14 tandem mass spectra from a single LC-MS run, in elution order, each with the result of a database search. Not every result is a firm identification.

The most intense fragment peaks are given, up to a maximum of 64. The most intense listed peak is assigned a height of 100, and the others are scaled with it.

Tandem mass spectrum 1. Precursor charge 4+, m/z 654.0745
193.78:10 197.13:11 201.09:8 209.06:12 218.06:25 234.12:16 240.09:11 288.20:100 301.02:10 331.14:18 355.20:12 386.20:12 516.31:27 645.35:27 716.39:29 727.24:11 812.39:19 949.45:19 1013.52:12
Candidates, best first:
1. C[Carbamidomethyl]GIEIEKHHHEVATAGQAEIDIR, 0.90
Elemental formula: C110H177N35O37S
Source protein: Glutamine synthetase (glnA, A0A0K2G9R8)
Location: 201-223
Observed mass: 2612.269 Da
Peak annotations: 288.20 y2, 716.39 y6, 645.35 y5, 516.31 y4, 218.06 b2, 949.45 b17^2, 812.39 b7-H2O, 331.14 b3, 386.20 y3-NH3, 201.09 internal AE

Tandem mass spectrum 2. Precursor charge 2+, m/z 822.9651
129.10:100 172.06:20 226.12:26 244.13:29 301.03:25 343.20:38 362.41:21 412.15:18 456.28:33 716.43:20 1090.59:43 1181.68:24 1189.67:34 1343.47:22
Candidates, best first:
1. VDKIVGPGNIYVATAK, 0.60
Observed mass: 1643.916 Da
Peak annotations: 129.10 y1-H2O, 1090.59 y11, 343.20 b3, 1189.67 y12, 456.28 b4, 244.13 internal ATA, 226.12 internal ATA-H2O

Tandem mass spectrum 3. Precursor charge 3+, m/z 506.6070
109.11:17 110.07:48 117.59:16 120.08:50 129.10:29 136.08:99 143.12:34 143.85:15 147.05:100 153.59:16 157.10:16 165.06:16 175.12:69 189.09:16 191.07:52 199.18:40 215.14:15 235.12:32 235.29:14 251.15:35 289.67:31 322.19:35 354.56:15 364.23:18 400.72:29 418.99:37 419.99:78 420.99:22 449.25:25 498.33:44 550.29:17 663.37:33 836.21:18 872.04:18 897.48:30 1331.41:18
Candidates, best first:
1. VGLYTSPHLVEFR, 0.90
Elemental formula: C71H108N18O19
Source protein: Dihydrofolate synthase/folylpolyglutamate synthase (folC, A0A0K2GAG2)
Location: 70-82
Observed mass: 1516.799 Da
Peak annotations: 136.08 imm(Y), 175.12 y1, 120.08 imm(F), 110.07 imm(H), 322.19 y2, 400.72 y6^2, 129.10 a2, 449.25 y7^2, 157.10 b2

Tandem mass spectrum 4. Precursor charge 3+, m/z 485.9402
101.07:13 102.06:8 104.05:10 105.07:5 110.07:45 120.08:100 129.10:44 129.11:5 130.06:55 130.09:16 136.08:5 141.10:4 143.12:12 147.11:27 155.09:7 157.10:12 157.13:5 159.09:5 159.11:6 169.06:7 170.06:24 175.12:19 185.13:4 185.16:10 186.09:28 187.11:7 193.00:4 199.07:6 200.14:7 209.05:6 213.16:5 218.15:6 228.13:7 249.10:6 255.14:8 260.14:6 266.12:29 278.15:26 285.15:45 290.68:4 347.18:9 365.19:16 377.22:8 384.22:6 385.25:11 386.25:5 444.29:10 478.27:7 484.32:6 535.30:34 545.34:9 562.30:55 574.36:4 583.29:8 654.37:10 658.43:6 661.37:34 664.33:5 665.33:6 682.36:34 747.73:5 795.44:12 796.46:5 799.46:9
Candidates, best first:
1. HQVLGFLVGQVMK, 0.99
Elemental formula: C67H110N18O16S
Source protein: Aspartyl/glutamyl-tRNA(Asn/Gln) amidotransferase subunit B (gatB, A0A0K2GFU3)
Location: 443-455
Observed mass: 1454.799 Da
Peak annotations: 120.08 imm(F), 562.30 y5, 285.15 internal VGQ, 110.07 imm(H), 129.10 y1-H2O, 682.36 b6, 535.30 b5, 661.37 y6, 266.12 b2, 186.09 internal GQ, 147.11 y1, 278.15 y2, 130.09 y1-NH3, 365.19 b3, 101.07 imm(Q), 795.44 b7, 157.10 internal VG, 104.05 imm(M), 185.16 internal VL-CO, 654.37 a6, 347.18 b3-H2O, 377.22 y3, 228.13 internal QV, 200.14 internal QV-CO, 478.27 b4, 384.22 internal VGQV, 249.10 b2-NH3, 260.14 y2-H2O, 665.33 b6-NH3, 213.16 internal VL

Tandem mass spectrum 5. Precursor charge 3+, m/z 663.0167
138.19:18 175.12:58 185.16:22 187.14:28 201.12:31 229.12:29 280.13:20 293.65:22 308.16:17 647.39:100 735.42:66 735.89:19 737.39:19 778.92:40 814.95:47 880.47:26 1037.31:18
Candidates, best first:
1. IDMASPNINLRDPVLYR, 0.90
Elemental formula: C87H143N25O26S
Source protein: Glutamine--tRNA ligase (glnS, A0A0K2GIC4)
Location: 180-196
Observed mass: 1986.028 Da
Peak annotations: 647.39 y5, 735.42 y12^2, 175.12 y1, 778.92 y13^2, 201.12 a2, 229.12 b2

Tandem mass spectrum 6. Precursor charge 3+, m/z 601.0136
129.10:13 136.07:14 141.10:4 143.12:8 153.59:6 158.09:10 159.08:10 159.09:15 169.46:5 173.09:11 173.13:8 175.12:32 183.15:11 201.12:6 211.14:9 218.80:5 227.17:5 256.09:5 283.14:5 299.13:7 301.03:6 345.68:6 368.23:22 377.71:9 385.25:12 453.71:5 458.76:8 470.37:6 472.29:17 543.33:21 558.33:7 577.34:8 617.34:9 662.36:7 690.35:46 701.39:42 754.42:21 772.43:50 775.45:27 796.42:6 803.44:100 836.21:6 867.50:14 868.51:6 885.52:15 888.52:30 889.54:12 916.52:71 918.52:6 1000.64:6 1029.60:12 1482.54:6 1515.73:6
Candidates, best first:
1. RLEYGALLLATGASPIR, 0.99
Elemental formula: C81H137N23O23
Source protein: Ferredoxin--NAD(+) reductase (NITMOv2_1384, A0A0K2GA10)
Location: 224-240
Observed mass: 1800.019 Da
Peak annotations: 803.44 b7, 916.52 b8, 772.43 y8, 690.35 b6, 701.39 y7, 175.12 y1, 888.52 a8, 368.23 y3-NH3, 543.33 y5, 754.42 y8-H2O, 472.29 y4, 885.52 y9, 867.50 y9-H2O, 136.07 imm(Y), 1029.60 b9, 385.25 y3, 183.15 internal PI-CO, 173.09 internal AT, 159.08 internal TG, 158.09 y1-NH3, 377.71 y8-H2O^2, 211.14 internal PI, 458.76 b8^2, 662.36 a6, 345.68 b6^2, 227.17 internal LL

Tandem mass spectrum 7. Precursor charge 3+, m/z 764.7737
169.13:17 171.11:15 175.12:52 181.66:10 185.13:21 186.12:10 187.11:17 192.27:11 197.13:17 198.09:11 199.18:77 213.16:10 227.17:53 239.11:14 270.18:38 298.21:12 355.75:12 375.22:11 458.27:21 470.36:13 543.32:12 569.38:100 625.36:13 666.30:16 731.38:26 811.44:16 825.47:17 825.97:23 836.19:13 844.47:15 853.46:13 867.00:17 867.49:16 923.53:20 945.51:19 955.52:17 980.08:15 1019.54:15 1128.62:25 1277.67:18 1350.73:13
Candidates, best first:
1. IGVILM[Oxidation]AATNRPEILDPALLR, 0.90
Elemental formula: C102H178N28O29S
Source protein: ATP-dependent zinc metalloprotease FtsH (ftsH, A0A0K2GHB2)
Location: 294-314
Observed mass: 2291.299 Da
Peak annotations: 569.38 y5, 175.12 y1, 270.18 b3, 825.97 y15^2 iso1, 923.53 y17-CH4SO^2, 955.52 y17^2, 825.47 y15^2, 171.11 b2, 853.46 b16-H2O^2, 298.21 internal ALL

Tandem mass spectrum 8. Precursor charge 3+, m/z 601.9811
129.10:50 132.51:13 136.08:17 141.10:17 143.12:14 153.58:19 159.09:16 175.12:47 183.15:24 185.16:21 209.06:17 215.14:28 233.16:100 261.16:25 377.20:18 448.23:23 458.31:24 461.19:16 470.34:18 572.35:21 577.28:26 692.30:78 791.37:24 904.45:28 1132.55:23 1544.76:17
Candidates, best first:
1. FLPDKAIDLVDEAMAR, 0.99
Elemental formula: C80H130N20O25S
Source protein: Chaperone protein ClpB (clpB, A0A0K2GCG7)
Location: 384-399
Observed mass: 1802.921 Da
Peak annotations: 233.16 a2, 692.30 y6, 175.12 y1, 904.45 y8, 577.28 y5, 261.16 b2, 791.37 y7, 448.23 y4, 1132.55 y10, 377.20 y3

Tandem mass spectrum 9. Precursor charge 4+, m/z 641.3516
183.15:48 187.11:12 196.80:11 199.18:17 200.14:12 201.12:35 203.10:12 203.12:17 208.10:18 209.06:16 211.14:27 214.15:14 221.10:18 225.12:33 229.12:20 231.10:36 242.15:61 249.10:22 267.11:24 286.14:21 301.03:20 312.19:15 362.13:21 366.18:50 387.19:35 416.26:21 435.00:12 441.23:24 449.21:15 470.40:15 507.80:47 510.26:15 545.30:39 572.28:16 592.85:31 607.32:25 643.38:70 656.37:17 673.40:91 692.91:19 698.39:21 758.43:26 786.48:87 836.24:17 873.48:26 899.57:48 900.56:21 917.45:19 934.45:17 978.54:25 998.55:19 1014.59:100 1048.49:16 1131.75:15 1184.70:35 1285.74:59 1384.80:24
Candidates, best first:
1. IQVEHPITEMVTGIDLIKEQIR, 0.99
Elemental formula: C113H192N30O35S
Source protein: Biotin carboxylase (accC, A0A0K2GCB2)
Location: 293-314
Observed mass: 2561.377 Da
Peak annotations: 1014.59 y8, 673.40 y5, 786.48 y6, 643.38 y11^2, 242.15 b2, 1285.74 y11, 366.18 internal VEH, 899.57 y7, 183.15 internal PI-CO, 507.80 y8^2, 545.30 y4, 231.10 internal TE, 387.19 internal TGID, 1184.70 y10, 201.12 internal VT, 225.12 b2-NH3, 592.85 y10^2, 211.14 internal PI, 873.48 y15^2, 758.43 y13^2, 978.54 y17^2, 607.32 b5, 1384.80 y12, 267.11 internal EH, 441.23 internal PITE, 249.10 internal EH-H2O, 698.39 y18^3, 286.14 internal GID, 416.26 y3, 362.13 internal TEM, 229.12 internal VE, 692.91 y12^2, 656.37 y5-NH3, 572.28 internal PITEM, 312.19 internal PIT, 214.15 a2, 203.10 internal TE-CO

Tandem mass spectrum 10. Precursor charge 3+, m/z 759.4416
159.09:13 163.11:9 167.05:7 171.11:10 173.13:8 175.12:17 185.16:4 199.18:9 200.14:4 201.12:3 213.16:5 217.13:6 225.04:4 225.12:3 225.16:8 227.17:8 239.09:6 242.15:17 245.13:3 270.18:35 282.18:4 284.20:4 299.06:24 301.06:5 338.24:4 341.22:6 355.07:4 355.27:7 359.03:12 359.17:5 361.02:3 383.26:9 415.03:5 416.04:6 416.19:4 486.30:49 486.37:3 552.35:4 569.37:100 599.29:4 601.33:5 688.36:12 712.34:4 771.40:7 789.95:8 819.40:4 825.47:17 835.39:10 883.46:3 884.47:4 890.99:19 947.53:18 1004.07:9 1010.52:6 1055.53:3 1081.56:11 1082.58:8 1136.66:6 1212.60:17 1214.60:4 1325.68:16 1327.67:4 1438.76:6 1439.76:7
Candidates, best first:
1. IGVILMAATNRPEILDPALLR, 0.90
Elemental formula: C102H178N28O28S
Source protein: ATP-dependent zinc metalloprotease FtsH (ftsH, A0A0K2GHB2)
Location: 294-314
Observed mass: 2275.303 Da
Peak annotations: 569.37 y5, 270.18 b3, 890.99 y16^2, 947.53 y17^2, 825.47 y15^2, 175.12 y1, 171.11 b2, 1004.07 y18^2, 383.26 b4, 789.95 y14^2, 355.27 a4, 1136.66 y10, 552.35 y5-NH3, 282.18 internal PAL
Probable second peptide in the scan: SLGPFNPGIWSGNIM[Oxidation]SDPTLR/3 at m/z 759.04, with 201.12 b2, 486.30 y4, 601.33 y5, 688.36 y6, 835.39 y7, 883.46 b9

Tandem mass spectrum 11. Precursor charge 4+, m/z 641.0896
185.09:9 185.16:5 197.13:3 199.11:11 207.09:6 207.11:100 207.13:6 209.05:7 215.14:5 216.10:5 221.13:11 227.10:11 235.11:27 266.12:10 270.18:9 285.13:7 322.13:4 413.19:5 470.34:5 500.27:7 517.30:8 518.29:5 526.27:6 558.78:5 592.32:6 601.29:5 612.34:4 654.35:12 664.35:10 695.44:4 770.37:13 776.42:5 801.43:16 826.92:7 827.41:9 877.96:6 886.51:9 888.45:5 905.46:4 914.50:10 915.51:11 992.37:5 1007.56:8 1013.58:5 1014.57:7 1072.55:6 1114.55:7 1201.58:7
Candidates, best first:
1. SFSPEFLNRIDEIVIFHQLEK, 0.90
Elemental formula: C119H181N29O34
Source protein: Negative regulator of genetic competence ClpC/MecB (clpC, A0A0K2GD33)
Location: 692-712
Observed mass: 2560.329 Da
Peak annotations: 207.11 a2, 235.11 b2, 801.43 y6, 654.35 y5, 199.11 internal PE-CO, 915.51 y7 iso1, 227.10 internal PE, 266.12 internal HQ, 914.50 y7, 185.09 internal SP, 1007.56 y16^2, 517.30 y4, 500.27 y4-NH3, 285.13 internal FH, 526.27 internal IFHQ, 1013.58 y8, 601.29 internal PEFLN, 413.19 internal FHQ, 776.42 y19^3, 322.13 b3

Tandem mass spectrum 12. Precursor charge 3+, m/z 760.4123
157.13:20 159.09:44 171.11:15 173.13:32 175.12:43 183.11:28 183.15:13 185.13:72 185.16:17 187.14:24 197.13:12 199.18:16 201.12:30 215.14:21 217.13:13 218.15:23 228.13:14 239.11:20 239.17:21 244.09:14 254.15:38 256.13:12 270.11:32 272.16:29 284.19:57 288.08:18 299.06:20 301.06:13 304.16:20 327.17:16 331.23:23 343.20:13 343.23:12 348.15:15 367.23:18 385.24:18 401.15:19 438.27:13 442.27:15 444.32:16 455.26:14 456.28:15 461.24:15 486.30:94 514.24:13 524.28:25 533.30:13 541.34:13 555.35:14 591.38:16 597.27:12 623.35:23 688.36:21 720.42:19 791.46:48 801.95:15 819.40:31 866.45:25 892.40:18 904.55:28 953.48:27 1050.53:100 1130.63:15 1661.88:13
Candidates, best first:
1. IAVITGVNGQDGSYLAEFLLAK, 0.85
Elemental formula: C104H167N25O32
Source protein: GDP-mannose 4,6-dehydratase (MUR, A0A0K2GG12)
Location: 7-28
Observed mass: 2278.215 Da
Peak annotations: 185.13 b2, 284.19 b3, 791.46 y7, 254.15 internal ITG-H2O, 201.12 y2-NH3, 272.16 internal ITG, 904.55 y8, 331.23 y3, 218.15 y2, 157.13 a2, 720.42 y6, 385.24 internal AVIT, 444.32 y4, 591.38 y5, 461.24 internal LAEF, 348.15 internal AEF, 555.35 b6

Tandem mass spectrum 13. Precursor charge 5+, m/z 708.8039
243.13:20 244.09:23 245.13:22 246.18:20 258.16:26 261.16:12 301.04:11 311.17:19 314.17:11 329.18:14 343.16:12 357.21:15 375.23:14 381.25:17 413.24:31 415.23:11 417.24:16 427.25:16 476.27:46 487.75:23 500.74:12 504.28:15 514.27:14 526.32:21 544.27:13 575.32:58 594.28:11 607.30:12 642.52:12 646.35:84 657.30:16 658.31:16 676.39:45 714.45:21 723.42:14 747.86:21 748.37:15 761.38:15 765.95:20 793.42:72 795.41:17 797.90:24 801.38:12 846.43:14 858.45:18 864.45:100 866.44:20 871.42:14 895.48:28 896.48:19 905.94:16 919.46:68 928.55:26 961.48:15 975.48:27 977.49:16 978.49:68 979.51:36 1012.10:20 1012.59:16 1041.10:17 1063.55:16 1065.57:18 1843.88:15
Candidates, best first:
1. LVEAIIKPFKLDEVKDALLEIGIQGMTVTEVK, 0.60
Observed mass: 3538.983 Da
Peak annotations: 864.45 y8, 476.27 y4, 676.39 y6, 413.24 b4, 975.48 y9-NH3, 487.75 y9-H2O^2, 526.32 b5, 1012.10 b18^2, 246.18 y2, 427.25 internal EAII, 357.21 y3-H2O, 846.43 y8-H2O, 314.17 internal EAI

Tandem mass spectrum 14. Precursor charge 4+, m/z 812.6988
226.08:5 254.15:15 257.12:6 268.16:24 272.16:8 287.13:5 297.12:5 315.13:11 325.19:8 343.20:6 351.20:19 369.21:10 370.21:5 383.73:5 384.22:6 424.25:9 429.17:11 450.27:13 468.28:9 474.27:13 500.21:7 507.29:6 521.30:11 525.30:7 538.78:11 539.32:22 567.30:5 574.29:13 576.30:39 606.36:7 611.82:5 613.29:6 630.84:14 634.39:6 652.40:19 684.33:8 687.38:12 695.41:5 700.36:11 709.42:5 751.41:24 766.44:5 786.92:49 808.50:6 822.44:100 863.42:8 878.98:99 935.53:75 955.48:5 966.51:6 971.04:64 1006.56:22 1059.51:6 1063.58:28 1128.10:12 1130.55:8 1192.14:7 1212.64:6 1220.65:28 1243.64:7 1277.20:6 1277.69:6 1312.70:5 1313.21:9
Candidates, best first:
1. GVPVATVAIGGAENAALLAAQILAGRYPEVAER, 0.99
Elemental formula: C144H239N41O44
Source protein: N5-carboxyaminoimidazole ribonucleotide mutase (purE, A0A0K2GI72)
Location: 129-161
Observed mass: 3246.766 Da
Peak annotations: 822.44 y15^2, 878.98 y16^2, 935.53 y17^2, 971.04 y18^2, 786.92 y14^2, 1063.58 y20^2, 1220.65 y24^2, 268.16 internal PVA, 751.41 y13^2, 1006.56 y19^2, 254.15 b3, 630.84 y11^2, 574.29 y10^2, 474.27 y4, 687.38 y12^2, 1128.10 y21^2, 538.78 y9^2, 700.36 y6, 315.13 internal AEN, 369.21 internal PVAT, 468.28 internal PVATV, 424.25 b5, 1313.21 y26^2 iso1, 1130.55 y10-NH3, 863.42 y7, 272.16 internal VAT, 525.30 b6, 606.36 b7-H2O, 1243.64 y11-NH3, 1192.14 y23^2, 343.20 internal ATVA, 384.22 internal LAAQ, 257.12 internal NAA, 1059.51 y9-NH3, 507.29 b6-H2O, 370.21 internal NAAL, 297.12 internal AEN-H2O, 1312.70 y26^2, 287.13 y2-NH3

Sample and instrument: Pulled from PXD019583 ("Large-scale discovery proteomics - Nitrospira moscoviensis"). The sample derives from Nitrospira moscoviensis. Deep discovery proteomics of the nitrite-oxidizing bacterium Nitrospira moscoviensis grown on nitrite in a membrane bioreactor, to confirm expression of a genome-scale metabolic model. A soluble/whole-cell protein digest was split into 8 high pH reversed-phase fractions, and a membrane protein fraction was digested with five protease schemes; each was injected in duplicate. Recorded for this sample: run type: fraction series; strain: M-1; genome: NZ_CP011801.1; material: cells; medium: NOB mineral salts medium with nitrite; setting: membrane bioreactor, steady state; extract: soluble protein fraction, high pH reversed-phase fractionated; fraction: high pH fraction 8. enzyme=trypsin. The mass spectrometer was Q Exactive.